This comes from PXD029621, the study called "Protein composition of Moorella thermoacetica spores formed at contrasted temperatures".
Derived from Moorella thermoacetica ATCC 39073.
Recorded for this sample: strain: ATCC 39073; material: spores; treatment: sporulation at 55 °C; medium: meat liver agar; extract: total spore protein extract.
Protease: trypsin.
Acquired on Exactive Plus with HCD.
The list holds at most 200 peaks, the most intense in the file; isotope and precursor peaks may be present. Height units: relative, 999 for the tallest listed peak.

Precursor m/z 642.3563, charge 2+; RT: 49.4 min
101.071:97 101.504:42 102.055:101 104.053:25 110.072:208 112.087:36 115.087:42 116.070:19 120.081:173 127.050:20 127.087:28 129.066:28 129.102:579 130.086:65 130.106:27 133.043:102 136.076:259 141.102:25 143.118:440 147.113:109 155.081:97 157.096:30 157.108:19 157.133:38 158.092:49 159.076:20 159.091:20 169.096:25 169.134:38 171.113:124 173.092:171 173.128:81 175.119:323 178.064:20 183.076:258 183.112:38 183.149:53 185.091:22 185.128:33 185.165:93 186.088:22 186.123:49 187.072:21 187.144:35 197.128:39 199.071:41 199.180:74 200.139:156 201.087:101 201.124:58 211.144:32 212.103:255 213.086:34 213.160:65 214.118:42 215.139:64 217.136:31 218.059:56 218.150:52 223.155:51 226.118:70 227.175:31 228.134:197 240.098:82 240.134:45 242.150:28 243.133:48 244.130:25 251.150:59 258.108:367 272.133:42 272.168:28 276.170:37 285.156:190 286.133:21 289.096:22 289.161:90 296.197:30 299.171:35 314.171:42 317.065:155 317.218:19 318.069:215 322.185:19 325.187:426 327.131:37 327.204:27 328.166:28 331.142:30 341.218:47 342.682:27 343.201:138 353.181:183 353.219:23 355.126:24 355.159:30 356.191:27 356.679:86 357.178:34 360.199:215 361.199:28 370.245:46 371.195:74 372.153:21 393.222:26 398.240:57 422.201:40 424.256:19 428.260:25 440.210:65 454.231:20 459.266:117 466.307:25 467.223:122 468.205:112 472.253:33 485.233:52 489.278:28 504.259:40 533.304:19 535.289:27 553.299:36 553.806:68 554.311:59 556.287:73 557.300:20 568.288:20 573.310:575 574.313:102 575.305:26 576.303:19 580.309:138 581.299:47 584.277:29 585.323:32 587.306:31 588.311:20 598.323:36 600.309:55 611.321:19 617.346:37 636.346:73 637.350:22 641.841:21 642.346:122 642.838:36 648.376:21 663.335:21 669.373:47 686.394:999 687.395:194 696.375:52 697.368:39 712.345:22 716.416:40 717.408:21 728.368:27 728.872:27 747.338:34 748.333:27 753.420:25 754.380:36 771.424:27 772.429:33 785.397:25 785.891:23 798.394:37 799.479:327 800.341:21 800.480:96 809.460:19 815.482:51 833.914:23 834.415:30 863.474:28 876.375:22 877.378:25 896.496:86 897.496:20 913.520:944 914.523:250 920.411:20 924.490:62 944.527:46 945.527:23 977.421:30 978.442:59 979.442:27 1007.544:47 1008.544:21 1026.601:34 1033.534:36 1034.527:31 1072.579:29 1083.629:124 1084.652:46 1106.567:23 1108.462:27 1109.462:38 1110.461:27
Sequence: EAGINIINVANR [99%]
Mods: none; Elemental formula: C54H94N18O18; Calculated mass: 1282.6993 Da; Bond coverage: 10 of 11; Observed mass: 1282.698 Da; Order not shown by the fragments: E1-A2
Fragment assignments: [(101.071, "AG-CO internal"), (102.055, "a1"), (112.087, "imm(R-NH3)"), (129.066, "AG internal"), (143.118, "GI-CO internal"), (157.108, "y1-H2O"), (158.092, "y1-NH3"), (171.113, "GI internal"), (173.092, "a2"), (175.119, "y1"), (183.076, "b2-H2O"), (186.088, "AN internal"), (186.123, "NV-CO internal"), (199.180, "II-CO internal"), (200.139, "IN-CO internal"), (201.087, "b2"), (214.118, "NV internal"), (227.175, "II internal"), (228.134, "IN internal"), (240.098, "b3-H2O"), (242.150, "AGI internal"), (258.108, "b3"), (272.133, "y2-NH3"), (285.156, "GIN internal"), (289.161, "y2"), (327.204, "INV internal"), (341.218, "INI internal"), (353.181, "b4-H2O"), (356.191, "AGIN internal"), (360.199, "y3"), (361.199, "y3 iso1"), (371.195, "b4"), (398.240, "GINI internal"), (459.266, "y4"), (467.223, "b5-H2O"), (468.205, "b5-NH3"), (485.233, "b5"), (556.287, "y5-NH3"), (573.310, "y5"), (574.313, "y5 iso1"), (580.309, "b6-H2O"), (598.323, "b6"), (669.373, "y6-NH3"), (686.394, "y6"), (687.395, "y6 iso1"), (799.479, "y7"), (800.480, "y7 iso1"), (896.496, "y8-NH3"), (897.496, "y8-NH3 iso1"), (913.520, "y8"), (914.523, "y8 iso1"), (1026.601, "y9"), (1083.629, "y10")]